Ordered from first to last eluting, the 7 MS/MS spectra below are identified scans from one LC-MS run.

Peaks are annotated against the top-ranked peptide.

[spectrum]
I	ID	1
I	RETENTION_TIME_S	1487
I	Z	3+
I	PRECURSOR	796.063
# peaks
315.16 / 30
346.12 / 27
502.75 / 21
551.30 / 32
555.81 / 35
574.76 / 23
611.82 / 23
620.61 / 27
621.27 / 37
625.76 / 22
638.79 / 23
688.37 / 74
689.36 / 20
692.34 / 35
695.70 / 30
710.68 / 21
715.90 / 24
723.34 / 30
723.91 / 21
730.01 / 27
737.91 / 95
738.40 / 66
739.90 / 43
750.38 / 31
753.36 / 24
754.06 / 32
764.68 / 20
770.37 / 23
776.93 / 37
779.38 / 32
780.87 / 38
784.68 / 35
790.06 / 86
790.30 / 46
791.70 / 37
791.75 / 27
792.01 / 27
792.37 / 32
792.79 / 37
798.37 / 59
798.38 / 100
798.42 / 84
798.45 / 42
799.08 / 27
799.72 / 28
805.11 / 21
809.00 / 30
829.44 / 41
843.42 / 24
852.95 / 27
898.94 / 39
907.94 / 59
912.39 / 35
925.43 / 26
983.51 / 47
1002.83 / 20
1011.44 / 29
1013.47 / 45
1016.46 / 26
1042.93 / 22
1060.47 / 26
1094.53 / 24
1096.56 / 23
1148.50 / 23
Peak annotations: 912.39 is y8, 1011.44 is y9, 1148.50 is y10, 574.76 is y10^2+, 638.79 is y11^2+, 779.38 is y14^2+, 843.42 is y15^2+, 907.94 is y16^2+, 753.36 is y21^3+, 315.16 is b3, 829.44 is b8, 555.81 is b11^2+, 688.37 is b13^2+, 737.91 is b14^2+, 770.37 is y14-18^2+, 898.94 is y16-18^2+, 790.06 is p-18^3+
Top candidate: KADGSLEKLPAQHVDTGMGFER, probability 0.90
Elemental formula: C102H164N30O34S | Intensity explained: 31% | Bonds covered: 9 of 21

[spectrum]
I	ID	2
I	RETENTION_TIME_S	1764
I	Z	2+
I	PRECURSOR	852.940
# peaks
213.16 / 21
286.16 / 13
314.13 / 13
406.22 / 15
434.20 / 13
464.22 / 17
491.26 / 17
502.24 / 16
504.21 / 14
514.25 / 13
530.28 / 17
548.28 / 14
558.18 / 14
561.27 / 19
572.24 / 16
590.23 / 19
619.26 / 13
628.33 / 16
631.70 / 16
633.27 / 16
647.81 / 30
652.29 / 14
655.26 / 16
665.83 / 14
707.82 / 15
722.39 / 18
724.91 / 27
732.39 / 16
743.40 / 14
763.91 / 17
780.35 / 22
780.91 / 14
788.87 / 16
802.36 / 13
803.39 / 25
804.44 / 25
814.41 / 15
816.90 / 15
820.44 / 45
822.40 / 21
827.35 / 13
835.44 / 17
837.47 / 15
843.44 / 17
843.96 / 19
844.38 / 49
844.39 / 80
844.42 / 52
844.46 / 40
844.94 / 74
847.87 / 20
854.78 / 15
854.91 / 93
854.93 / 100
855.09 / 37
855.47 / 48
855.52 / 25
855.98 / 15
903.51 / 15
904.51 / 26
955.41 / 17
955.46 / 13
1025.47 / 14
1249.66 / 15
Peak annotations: 406.22 is y4, 804.44 is y8, 903.51 is y9, 504.21 is b4, 802.36 is b7, 843.96 is p-18^2+, 844.42 is p-17^2+
Top candidate: MEKDNIAVGLDIGTTK, probability 0.90
Elemental formula: C72H125N19O26S | Intensity explained: 10% | Bonds covered: 4 of 15 | Source protein: Cell division protein FtsA (ftsA, A0A444W1T8)

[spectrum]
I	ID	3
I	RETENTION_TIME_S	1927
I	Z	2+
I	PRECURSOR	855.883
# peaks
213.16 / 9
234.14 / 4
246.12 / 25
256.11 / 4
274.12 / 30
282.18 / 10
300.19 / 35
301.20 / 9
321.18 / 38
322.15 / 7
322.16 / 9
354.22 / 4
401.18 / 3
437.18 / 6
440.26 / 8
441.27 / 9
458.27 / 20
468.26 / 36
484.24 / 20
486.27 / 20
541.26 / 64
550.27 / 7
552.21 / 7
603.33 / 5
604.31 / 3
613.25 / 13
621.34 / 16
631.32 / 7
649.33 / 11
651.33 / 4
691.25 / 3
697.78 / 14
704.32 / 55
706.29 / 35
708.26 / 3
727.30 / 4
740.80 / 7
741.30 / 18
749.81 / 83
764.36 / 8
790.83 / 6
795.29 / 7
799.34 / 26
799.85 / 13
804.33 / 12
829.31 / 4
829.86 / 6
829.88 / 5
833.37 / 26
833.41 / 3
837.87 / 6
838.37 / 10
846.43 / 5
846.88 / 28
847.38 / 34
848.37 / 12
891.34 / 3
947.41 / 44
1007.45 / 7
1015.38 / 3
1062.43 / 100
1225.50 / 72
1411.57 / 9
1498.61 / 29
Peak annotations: 234.14 is y2, 321.18 is y3, 484.24 is y4, 541.26 is y5, 704.32 is y6, 833.37 is y7, 947.41 is y8, 1062.43 is y9, 1225.50 is y10, 613.25 is y10^2+, 1411.57 is y11, 706.29 is y11^2+, 1498.61 is y12, 749.81 is y12^2+, 799.34 is y13^2+, 213.16 is b2, 300.19 is b3, 486.27 is b4, 649.33 is b5, 764.36 is b6, 1007.45 is b8, 697.78 is y11-17^2+, 740.80 is y12-18^2+, 741.30 is y12-17^2+, 790.83 is y13-17^2+, 282.18 is b3-18, 468.26 is b4-18, 631.32 is b5-18, 458.27 is a4, 621.34 is a5, 846.88 is p-18^2+, 847.38 is p-17^2+, 246.12 is internal SW-28, 256.11 is internal SW-18, 274.12 is internal SW, 437.18 is internal SWY, 552.21 is internal SWYD
Top candidate: LVSWYDNEYGYSSK, probability 0.85; IVSWYDNEYGYSSK, probability 0.15
Elemental formula: C79H107N17O26 | Intensity explained: 85% | Bonds covered: 12 of 13

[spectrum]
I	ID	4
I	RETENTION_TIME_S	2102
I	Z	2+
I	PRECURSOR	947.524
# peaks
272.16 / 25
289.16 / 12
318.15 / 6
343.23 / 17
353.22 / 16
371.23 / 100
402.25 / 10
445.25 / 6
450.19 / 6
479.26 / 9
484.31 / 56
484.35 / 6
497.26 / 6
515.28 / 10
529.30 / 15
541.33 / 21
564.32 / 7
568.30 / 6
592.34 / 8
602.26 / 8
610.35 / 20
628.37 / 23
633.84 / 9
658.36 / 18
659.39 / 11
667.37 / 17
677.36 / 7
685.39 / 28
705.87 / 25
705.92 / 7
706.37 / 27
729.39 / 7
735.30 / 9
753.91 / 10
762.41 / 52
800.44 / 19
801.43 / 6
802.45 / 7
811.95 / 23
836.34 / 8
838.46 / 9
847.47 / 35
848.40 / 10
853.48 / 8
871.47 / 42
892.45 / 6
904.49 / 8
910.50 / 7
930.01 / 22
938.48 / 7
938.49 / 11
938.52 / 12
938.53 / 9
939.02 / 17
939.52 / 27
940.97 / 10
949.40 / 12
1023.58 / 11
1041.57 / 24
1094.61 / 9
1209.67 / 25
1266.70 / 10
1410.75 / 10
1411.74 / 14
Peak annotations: 289.16 is y2, 402.25 is y3, 658.36 is y5, 729.39 is y6, 800.44 is y7, 871.47 is y8, 1041.57 is y10, 1209.67 is y12, 1266.70 is y13, 633.84 is y13^2+, 677.36 is y14^2+, 1410.75 is y15, 705.87 is y15^2+, 762.41 is y16^2+, 811.95 is y17^2+, 847.47 is y18^2+, 272.16 is b3, 371.23 is b4, 484.31 is b5, 541.33 is b6, 628.37 is b7, 685.39 is b8, 853.48 is b10, 910.50 is b11, 1023.58 is b12, 1094.61 is b13, 753.91 is y16-17^2+, 838.46 is y18-18^2+, 353.22 is b4-18, 610.35 is b7-18, 667.37 is b8-18, 343.23 is a4, 938.52 is p-18^2+, 939.02 is p-17^2+, 706.37 is y15^2+ iso1, 939.52 is p-17^2+ iso1
Top candidate: TVAVIGSGPAGLAAAQQLNR, probability 0.99
Elemental formula: C81H140N26O26 | Intensity explained: 76% | Bonds covered: 15 of 19

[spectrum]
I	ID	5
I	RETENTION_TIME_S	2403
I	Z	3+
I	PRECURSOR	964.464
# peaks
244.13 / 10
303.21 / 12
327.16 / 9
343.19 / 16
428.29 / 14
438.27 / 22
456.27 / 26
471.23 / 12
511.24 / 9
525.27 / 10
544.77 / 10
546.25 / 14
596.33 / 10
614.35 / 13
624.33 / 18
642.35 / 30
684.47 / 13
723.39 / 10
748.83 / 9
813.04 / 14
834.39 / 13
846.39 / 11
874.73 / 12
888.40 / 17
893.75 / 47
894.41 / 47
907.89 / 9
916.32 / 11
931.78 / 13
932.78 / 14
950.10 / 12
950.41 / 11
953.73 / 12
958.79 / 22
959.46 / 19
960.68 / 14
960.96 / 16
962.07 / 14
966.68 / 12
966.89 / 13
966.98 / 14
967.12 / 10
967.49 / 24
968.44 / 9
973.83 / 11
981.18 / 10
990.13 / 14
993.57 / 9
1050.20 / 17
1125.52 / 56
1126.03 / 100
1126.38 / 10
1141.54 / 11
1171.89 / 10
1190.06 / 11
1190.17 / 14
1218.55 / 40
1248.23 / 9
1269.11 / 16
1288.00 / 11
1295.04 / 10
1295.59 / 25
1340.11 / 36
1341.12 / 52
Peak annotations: 303.21 is y2, 834.39 is y13^2+, 1125.52 is y18^2+, 1190.06 is y19^2+, 1218.55 is y20^2+, 1340.11 is y23^2+, 893.75 is y23^3+, 456.27 is b5, 642.35 is b7, 438.27 is b5-18, 624.33 is b7-18, 894.41 is b16-17^2+, 428.29 is a5, 614.35 is a7, 958.79 is p-17^3+, 1126.03 is y18^2+ iso1
Top candidate: VIGSVGEPINEEAWHWFNDHVGDKR, probability 0.90
Elemental formula: C130H187N37O39 | Intensity explained: 44% | Bonds covered: 6 of 24

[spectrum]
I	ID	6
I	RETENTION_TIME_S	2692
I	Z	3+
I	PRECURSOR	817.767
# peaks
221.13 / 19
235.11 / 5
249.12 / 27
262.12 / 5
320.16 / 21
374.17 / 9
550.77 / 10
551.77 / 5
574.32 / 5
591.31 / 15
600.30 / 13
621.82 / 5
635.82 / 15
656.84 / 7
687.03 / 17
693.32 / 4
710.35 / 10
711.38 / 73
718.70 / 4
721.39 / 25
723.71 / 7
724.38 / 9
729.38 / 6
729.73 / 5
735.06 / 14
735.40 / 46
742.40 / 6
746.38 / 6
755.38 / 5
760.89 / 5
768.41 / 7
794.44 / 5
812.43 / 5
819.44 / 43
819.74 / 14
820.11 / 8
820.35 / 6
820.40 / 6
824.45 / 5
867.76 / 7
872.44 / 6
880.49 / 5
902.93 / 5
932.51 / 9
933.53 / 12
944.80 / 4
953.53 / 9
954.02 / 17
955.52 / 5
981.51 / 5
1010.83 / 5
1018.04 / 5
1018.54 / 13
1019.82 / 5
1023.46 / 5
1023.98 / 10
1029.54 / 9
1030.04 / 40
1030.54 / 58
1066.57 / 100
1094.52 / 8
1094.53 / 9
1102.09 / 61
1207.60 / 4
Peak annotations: 574.32 is y5, 721.39 is y6, 933.53 is y8, 953.53 is y16^2+, 1018.04 is y17^2+, 1066.57 is y18^2+, 711.38 is y18^3+, 1102.09 is y19^2+, 735.06 is y19^3+, 249.12 is b2, 320.16 is b3, 693.32 is b6, 710.35 is b12^2+, 221.13 is a2, 374.17 is internal PEF, 954.02 is y16^2+ iso1
Top candidate: TFAPEFLNRIDDVIVFNALEK, probability 0.90
Elemental formula: C114H175N27O33 | Intensity explained: 45% | Bonds covered: 9 of 20

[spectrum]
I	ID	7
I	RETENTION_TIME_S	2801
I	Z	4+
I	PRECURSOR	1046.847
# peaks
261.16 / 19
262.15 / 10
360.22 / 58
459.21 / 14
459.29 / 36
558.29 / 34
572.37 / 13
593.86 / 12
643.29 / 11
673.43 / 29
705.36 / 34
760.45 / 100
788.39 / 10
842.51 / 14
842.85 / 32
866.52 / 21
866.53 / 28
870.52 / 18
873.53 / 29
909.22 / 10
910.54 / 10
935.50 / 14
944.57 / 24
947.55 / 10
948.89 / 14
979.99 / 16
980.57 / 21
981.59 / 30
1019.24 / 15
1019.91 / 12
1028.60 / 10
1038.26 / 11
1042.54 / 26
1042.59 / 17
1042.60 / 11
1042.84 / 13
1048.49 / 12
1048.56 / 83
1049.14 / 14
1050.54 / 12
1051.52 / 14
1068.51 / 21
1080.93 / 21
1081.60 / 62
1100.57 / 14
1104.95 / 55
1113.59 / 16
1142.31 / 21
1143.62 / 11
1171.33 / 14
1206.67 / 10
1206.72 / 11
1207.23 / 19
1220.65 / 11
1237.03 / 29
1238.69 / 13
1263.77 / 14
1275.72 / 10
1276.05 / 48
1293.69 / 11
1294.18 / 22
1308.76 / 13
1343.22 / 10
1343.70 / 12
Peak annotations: 261.16 is y2, 360.22 is y3, 459.29 is y4, 572.37 is y5, 673.43 is y6, 760.45 is y7, 873.53 is y8, 944.57 is y9, 870.52 is b8, 1308.76 is b12, 1206.72 is b23^2+, 842.51 is b24^3+, 909.22 is b26^3+, 947.55 is b27^3+, 980.57 is b28^3+, 1080.93 is b31^3+, 1142.31 is b33^3+, 1171.33 is b34^3+, 1275.72 is b37^3+, 1028.60 is b20-17^2+, 1042.59 is p-17^4+, 842.85 is b24^3+ iso1, 1042.84 is p-17^4+ iso1, 1207.23 is b23^2+ iso1
Top candidate: VSSLKELLPVLEPVAQSGKPLLIIAEDVDGEALSTLVVNK, probability 0.90
Elemental formula: C189H323N45O60 | Intensity explained: 40% | Bonds covered: 15 of 39

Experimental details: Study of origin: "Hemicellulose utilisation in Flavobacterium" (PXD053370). Organism: Flavobacterium sp. F52. Sample conditions: material: whole cells; medium: minimal A medium with glucose. Protease used: trypsin. Data acquired on Orbitrap Fusion.